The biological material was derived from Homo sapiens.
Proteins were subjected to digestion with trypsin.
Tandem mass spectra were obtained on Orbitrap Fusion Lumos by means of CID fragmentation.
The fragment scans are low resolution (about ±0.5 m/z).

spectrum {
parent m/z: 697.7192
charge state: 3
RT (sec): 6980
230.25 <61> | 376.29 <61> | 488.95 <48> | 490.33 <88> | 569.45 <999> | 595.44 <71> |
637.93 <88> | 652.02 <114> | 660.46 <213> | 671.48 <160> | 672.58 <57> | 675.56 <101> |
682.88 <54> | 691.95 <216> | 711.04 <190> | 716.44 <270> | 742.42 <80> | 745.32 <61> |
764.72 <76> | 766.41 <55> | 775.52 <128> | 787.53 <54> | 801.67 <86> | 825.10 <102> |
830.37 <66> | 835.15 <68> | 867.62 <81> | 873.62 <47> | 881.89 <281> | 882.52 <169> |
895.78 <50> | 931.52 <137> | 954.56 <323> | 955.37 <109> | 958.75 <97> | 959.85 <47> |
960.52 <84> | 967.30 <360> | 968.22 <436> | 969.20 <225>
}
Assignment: unidentified
Measured neutral mass: 2090.136 Da